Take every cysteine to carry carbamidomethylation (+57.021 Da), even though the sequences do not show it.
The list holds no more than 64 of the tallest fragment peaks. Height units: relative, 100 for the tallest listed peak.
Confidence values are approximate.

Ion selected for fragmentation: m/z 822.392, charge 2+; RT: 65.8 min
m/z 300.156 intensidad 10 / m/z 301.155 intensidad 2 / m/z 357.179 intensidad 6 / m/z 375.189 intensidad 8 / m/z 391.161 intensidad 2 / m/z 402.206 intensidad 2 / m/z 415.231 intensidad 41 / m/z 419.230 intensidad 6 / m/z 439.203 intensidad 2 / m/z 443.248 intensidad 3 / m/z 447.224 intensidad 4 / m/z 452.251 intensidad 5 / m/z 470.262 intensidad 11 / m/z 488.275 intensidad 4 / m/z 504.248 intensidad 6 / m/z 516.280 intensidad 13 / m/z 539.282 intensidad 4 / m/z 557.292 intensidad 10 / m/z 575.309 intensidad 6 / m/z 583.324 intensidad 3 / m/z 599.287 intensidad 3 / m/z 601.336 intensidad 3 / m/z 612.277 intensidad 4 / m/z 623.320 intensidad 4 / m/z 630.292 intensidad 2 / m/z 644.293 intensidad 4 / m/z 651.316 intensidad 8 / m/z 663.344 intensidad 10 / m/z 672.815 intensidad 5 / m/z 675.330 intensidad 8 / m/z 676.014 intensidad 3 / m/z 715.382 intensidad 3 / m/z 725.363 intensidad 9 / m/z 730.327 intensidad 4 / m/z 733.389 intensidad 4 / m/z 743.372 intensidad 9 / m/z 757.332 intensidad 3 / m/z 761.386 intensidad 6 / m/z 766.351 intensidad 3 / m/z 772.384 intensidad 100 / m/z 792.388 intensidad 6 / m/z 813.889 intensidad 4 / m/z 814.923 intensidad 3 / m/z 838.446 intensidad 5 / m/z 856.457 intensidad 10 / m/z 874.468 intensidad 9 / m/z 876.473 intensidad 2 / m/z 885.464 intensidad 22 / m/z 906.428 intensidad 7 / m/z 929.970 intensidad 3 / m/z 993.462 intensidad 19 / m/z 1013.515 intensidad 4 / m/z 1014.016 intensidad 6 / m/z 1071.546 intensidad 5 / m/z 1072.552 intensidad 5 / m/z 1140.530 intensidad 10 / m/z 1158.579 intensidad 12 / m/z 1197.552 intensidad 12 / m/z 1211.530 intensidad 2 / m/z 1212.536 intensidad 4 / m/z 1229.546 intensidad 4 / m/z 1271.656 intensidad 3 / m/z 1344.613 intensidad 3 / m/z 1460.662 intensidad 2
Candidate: IADFGFSNEFTPGNK [very high]
PTMs: none; Molecular formula: C75H106N18O24; Calculated monoisotopic mass: 1642.7627 Da; Bonds covered: 10 of 14; Precursor neutral mass: 1642.769 Da
Peak assignments: {"415.231": "y4", "993.462": "y9", "516.280": "y5", "1197.552": "y11", "300.156": "b3", "1140.530": "y10", "663.344": "y6", "651.316": "b6", "906.428": "y8", "419.230": "a4", "504.248": "b5", "792.388": "y7", "672.815": "y12++", "1229.546": "b11", "730.327": "y13++", "447.224": "b4", "1212.536": "b11-NH3", "623.320": "a6", "1344.613": "y12", "599.287": "y11++", "757.332": "y14-NH3++", "1211.530": "b11-H2O", "301.155": "y3-NH3", "391.161": "int(NEF)"}

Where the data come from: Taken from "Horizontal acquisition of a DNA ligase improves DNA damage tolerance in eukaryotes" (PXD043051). Organism: Adineta vaga. Experimental condition: material: whole animal soluble protein extract. Cleavage enzyme: trypsin. The mass spectrometer was timsTOF Pro.